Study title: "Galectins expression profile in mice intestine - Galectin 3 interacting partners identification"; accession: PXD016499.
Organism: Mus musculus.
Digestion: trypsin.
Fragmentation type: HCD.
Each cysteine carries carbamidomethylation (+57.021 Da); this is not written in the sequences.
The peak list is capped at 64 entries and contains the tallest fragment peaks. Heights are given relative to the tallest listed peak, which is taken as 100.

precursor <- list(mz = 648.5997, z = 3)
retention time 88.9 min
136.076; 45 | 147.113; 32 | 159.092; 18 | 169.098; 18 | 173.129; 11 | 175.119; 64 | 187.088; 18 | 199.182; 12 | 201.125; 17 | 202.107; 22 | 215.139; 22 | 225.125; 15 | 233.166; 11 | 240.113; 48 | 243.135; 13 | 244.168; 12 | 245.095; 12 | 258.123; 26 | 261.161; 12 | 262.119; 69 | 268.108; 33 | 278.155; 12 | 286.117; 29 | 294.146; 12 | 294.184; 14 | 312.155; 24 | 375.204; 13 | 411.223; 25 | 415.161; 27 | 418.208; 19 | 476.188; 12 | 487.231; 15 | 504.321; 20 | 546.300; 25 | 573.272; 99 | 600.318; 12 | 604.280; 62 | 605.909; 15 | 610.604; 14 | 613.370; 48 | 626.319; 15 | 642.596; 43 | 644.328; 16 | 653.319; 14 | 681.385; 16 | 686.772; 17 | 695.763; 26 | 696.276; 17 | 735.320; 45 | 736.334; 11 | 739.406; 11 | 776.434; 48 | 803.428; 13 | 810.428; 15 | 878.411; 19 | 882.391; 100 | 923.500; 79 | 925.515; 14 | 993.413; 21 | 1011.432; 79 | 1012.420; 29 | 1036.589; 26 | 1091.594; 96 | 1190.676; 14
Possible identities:
  DRSQLYDDLMDEFMK with a calcium ion in place of two protons (+37.947 Da) (unlocalised): 35%
Measured neutral mass: 1942.777 Da
Interpreted peaks: immonium Y (136.08) | y1 (147.11) | y2 (278.16) | y7^2 (476.19) | b4 (487.23) | b5 (600.32) | precursor-H2O^3 (642.60) | b11-H2O^2 (686.77) | b11^2 (695.76) | b7 (878.41) | b8 (993.41)